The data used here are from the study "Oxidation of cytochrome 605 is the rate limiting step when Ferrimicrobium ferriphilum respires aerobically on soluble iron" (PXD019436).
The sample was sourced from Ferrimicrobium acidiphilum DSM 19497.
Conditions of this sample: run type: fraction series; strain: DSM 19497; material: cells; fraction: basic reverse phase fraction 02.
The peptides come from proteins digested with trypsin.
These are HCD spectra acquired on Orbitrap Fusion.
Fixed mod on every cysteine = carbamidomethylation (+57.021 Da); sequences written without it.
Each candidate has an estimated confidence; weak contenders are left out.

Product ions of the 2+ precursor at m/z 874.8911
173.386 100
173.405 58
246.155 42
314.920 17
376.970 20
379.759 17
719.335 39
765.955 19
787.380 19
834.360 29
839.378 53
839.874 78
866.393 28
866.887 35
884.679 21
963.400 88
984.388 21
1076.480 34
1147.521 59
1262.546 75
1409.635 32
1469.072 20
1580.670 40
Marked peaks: {"y2": 246.16, "y6": 719.34, "y7": 834.36, "y8": 963.40, "y9": 1076.48, "y10": 1147.52, "y11": 1262.55, "y12": 1409.64, "y14": 1580.67, "y15^2": 839.38, "y15^2 13C": 839.87}
Ranking:
1) APGNFDALEDETQDAR, 99%
Theoretical neutral mass: 1747.7649 Da | Precursor error: +1.6 ppm | Share of listed intensity explained: 60% | Bond coverage: 10 of 15 | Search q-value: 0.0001 | Measured neutral mass: 1747.768 Da | Order taken from the database: G3-N4, E11-D14, A15-R16